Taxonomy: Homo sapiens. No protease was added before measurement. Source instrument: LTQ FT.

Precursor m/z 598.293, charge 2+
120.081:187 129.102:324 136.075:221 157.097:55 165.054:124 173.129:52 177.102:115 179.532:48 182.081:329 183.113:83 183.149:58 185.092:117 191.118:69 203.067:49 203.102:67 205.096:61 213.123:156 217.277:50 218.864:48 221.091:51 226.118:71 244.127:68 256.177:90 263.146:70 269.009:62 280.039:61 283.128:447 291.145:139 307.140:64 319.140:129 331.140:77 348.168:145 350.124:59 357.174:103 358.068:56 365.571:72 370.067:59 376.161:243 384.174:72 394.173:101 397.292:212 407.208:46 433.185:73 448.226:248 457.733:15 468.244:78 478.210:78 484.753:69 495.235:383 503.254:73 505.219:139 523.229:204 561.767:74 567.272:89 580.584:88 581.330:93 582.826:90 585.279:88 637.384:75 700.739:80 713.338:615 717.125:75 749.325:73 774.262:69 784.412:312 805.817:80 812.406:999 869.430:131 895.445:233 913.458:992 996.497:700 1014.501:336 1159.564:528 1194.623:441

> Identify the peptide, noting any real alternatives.
RVPECQVTTY
Conf.: 99%

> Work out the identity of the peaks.
- y1, 182.081
- y2, 283.128
- y3, 384.174
- b2, 256.177
- b5, 585.279
- b6, 713.338
- b6++, 357.174
- b7, 812.406
- b8, 913.458
- b9, 1014.501
- b5-H2O, 567.272
- b6-H2O++, 348.168
- b8-H2O, 895.445
- b8-H2O++, 448.226
- b9-H2O, 996.497
- a7, 784.412
- int. TT-H2O, 185.092
- int. TT, 203.102
- int. CQV, 331.140
- imm(Y), 136.075